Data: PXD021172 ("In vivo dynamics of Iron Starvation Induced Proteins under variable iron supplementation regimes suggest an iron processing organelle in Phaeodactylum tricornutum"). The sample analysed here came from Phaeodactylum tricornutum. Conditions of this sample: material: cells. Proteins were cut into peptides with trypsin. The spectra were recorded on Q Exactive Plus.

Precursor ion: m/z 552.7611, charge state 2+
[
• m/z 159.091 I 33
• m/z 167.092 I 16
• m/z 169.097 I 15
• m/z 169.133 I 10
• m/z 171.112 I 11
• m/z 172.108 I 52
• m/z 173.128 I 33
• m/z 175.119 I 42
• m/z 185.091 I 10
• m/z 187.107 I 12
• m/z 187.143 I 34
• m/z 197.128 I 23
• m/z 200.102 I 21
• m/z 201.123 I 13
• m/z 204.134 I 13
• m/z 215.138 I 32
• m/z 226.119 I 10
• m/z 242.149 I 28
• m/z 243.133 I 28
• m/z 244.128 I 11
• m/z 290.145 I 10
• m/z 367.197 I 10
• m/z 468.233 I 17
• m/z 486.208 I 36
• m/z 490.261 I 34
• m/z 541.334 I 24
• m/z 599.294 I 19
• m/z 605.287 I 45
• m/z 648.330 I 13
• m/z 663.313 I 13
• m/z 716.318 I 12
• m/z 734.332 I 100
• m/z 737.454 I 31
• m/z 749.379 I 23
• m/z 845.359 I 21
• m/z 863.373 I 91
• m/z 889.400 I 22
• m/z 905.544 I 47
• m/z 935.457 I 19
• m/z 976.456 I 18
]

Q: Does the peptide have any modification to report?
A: None.

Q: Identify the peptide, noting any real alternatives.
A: GALEEDSLDR (secure)

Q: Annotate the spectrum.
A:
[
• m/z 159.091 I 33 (unknown)
• m/z 167.092 I 16 (unknown)
• m/z 169.097 I 15 (unknown)
• m/z 169.133 I 10 (unknown)
• m/z 171.112 I 11 (unknown)
• m/z 172.108 I 52 (unknown)
• m/z 173.128 I 33 (unknown)
• m/z 175.119 I 42 (y1)
• m/z 185.091 I 10 (unknown)
• m/z 187.107 I 12 (unknown)
• m/z 187.143 I 34 (unknown)
• m/z 197.128 I 23 (unknown)
• m/z 200.102 I 21 (unknown)
• m/z 201.123 I 13 (unknown)
• m/z 204.134 I 13 (unknown)
• m/z 215.138 I 32 (unknown)
• m/z 226.119 I 10 (unknown)
• m/z 242.149 I 28 (b3)
• m/z 243.133 I 28 (unknown)
• m/z 244.128 I 11 (unknown)
• m/z 290.145 I 10 (y2)
• m/z 367.197 I 10 (unknown)
• m/z 468.233 I 17 (unknown)
• m/z 486.208 I 36 (unknown)
• m/z 490.261 I 34 (y4)
• m/z 541.334 I 24 (unknown)
• m/z 599.294 I 19 (unknown)
• m/z 605.287 I 45 (y5)
• m/z 648.330 I 13 (unknown)
• m/z 663.313 I 13 (unknown)
• m/z 716.318 I 12 (y6-H2O)
• m/z 734.332 I 100 (y6)
• m/z 737.454 I 31 (unknown)
• m/z 749.379 I 23 (unknown)
• m/z 845.359 I 21 (y7-H2O)
• m/z 863.373 I 91 (y7)
• m/z 889.400 I 22 (unknown)
• m/z 905.544 I 47 (unknown)
• m/z 935.457 I 19 (unknown)
• m/z 976.456 I 18 (y8)
]

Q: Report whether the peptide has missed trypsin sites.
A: Zero missed sites.

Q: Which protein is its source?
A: LSM12 anticodon-binding domain-containing protein (PTTT1_LOCUS2891, A0A8J9T4W1), residues 54 to 63.

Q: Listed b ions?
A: b3.